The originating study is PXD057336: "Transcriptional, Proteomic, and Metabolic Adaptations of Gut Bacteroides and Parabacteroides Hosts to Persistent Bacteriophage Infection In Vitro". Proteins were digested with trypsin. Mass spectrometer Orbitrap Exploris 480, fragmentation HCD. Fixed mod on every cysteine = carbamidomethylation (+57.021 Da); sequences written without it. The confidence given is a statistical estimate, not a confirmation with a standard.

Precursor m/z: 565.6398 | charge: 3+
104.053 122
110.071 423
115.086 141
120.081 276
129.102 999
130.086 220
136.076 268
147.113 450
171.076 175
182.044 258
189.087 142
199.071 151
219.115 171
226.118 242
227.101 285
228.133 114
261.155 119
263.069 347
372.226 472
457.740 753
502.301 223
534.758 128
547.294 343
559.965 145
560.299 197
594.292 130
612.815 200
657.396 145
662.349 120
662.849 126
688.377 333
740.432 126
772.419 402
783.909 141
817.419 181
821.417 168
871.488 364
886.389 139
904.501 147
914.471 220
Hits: {"KGVILQAHMDMVPQK": "fairly high"}
Elemental formula: C74H127N21O20S2; Explained intensity: 39%; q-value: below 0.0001; Precursor neutral mass: 1693.898 Da; Order taken from the database: G2-D10, P13-Q14
Peak assignments:
104.053 122 imm. M
110.071 423 imm. H
115.086 141 none
120.081 276 none
129.102 999 y1-H2O
130.086 220 y1-NH3
136.076 268 none
147.113 450 y1
171.076 175 none
182.044 258 none
189.087 142 none
199.071 151 none
219.115 171 none
226.118 242 none
227.101 285 none
228.133 114 none
261.155 119 none
263.069 347 none
372.226 472 y3
457.740 753 none
502.301 223 none
534.758 128 none
547.294 343 b10 2+
559.965 145 parent-NH3 3+
560.299 197 parent-NH3 3+ 13C
594.292 130 none
612.815 200 b11 2+
657.396 145 none
662.349 120 b12 2+
662.849 126 b12 2+ 13C
688.377 333 none
740.432 126 none
772.419 402 none
783.909 141 y14 2+
817.419 181 none
821.417 168 none
871.488 364 none
886.389 139 none
904.501 147 none
914.471 220 none
Probably mixed in: ESPEWLQNK (2+), giving y2 261.155, y4 502.301, y5 688.377, y6 817.419, y7 914.471